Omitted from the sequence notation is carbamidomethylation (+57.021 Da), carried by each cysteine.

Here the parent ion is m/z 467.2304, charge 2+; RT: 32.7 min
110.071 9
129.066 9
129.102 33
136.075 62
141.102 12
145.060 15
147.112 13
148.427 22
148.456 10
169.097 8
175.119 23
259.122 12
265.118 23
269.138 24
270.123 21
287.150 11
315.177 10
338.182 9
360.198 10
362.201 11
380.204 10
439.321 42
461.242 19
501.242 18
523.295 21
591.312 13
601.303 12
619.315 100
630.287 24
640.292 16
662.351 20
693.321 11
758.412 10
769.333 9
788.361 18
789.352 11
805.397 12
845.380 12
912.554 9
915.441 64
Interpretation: QWGTTQGR (0.99)
Chemical formula: C39H60N14O13
Calculated mass: 932.4464 Da
Error: -0.2 ppm
Source protein: Large ribosomal subunit protein uL22 (g.14596, A0A1B6GAD0)
Neutral mass: 932.446 Da
Fragment matches: 175.119 y1+ | 287.150 a2+ | 360.198 y3+ | 461.242 y4+ | 601.303 y6-H2O+ | 619.315 y6+ | 788.361 y7-NH3+ | 805.397 y7+

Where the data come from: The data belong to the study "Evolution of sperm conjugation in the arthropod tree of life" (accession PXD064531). The study traces how sperm conjugation evolved across arthropods and uses comparative proteomics of spermatostyles (sperm conjugate structures) from true bugs to test for molecular convergence with beetles. Spermatostyles pooled from several males were prepared in two replicate samples per species, each split into four gel slices. Experimental condition: organism: Lepyronia quadrangularis; material: spermatostyles (pooled from several males); extract: SDS-PAGE gel slice, in-gel tryptic digest; fraction: gel slice 4. Proteins were digested with trypsin. Spectrometer: Orbitrap Fusion Lumos.